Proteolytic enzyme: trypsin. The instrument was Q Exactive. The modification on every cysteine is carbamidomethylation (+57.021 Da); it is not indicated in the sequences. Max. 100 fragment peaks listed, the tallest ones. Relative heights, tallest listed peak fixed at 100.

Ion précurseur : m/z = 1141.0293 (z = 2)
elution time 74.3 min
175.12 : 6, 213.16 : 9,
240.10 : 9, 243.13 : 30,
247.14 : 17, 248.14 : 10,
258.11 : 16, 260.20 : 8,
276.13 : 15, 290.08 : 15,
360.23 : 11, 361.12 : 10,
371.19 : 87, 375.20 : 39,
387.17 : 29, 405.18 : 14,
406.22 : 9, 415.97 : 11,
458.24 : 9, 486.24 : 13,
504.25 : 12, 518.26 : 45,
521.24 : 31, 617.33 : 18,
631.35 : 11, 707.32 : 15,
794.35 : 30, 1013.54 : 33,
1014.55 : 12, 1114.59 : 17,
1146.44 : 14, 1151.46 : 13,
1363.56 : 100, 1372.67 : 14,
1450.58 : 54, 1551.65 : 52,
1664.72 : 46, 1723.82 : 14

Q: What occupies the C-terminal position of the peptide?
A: It is lysine (K).

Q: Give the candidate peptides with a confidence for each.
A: IEQFVITSPDNNESWDMQK
Confidence: secure

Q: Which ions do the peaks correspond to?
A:
| m/z | ion |
|---|---|
| 213.16 | int VI |
| 240.10 | int EQ-H2O |
| 243.13 | b2 |
| 247.14 | int FV |
| 248.14 | int QF-CO |
| 258.11 | int EQ |
| 276.13 | int QF |
| 360.23 | int FVI |
| 371.19 | b3 |
| 375.20 | int QFV |
| 387.17 | int EQF-H2O |
| 405.18 | int EQF |
| 406.22 | y3 |
| 504.25 | int EQFV |
| 518.26 | b4 |
| 521.24 | y4 |
| 617.33 | b5 |
| 707.32 | y5 |
| 794.35 | y6 |
| 1151.46 | y9 |
| 1363.56 | y11 |
| 1450.58 | y12 |
| 1551.65 | y13 |
| 1664.72 | y14 |

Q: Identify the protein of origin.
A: serine--tRNA ligase (PANT1444_LOCUS15412, A0A7S0F1D6), residues 289 to 307.